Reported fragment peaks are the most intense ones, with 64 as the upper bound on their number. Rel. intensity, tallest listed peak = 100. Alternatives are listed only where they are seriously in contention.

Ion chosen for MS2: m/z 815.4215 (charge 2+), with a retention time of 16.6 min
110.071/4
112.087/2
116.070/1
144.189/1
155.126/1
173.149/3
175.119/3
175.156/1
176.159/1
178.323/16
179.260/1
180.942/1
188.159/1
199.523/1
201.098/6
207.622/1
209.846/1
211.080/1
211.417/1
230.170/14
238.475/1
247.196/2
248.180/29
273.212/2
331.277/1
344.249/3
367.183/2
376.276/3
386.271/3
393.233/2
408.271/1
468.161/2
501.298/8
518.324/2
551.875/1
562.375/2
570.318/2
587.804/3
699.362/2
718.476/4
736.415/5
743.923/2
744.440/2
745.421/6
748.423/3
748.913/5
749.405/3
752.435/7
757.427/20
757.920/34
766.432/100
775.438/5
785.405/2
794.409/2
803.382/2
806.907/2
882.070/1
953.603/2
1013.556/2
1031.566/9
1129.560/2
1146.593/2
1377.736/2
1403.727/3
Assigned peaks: 376.276 (y1); 562.375 (y3); 718.476 (y4); 386.271 (b1); 501.298 (b2); 1031.566 (y7-H3PO4); 1146.593 (y8-H3PO4); 570.318 (b3-H3PO4); 699.362 (b4-H3PO4); 766.432 (prec-H3PO4^2); 806.907 (prec-NH3^2); 112.087 (imm R-NH3); 230.170 (tag ion)
Top candidate: [TMT6plex]-RDS[Phospho]EDRVSK[TMT6plex]
Probability: 0.99
Other candidates: -
Elemental formula: C58[13C]8H115N18[15N]2O25P
Bonds covered: 5 of 8
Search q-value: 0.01
Protein match: Consortin (Cnst, Q8CBC4)
Location: 520-528
Organism: Mus musculus
Observed mass: 1628.828 Da
Residues whose order the peaks leave open: S3-D5, V7-S8

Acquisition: The sample was prepared from Mus musculus. The sample: strain: C57BL/6J; material: quadriceps muscle; extract: TiO2 phosphopeptide enrichment (acetyl-lysine flow-through); sex: female; mixed groups: young, aged, aged + Corylin, pooled reference. The enzyme used for digestion was trypsin. Spectrometer: Orbitrap Fusion Lumos.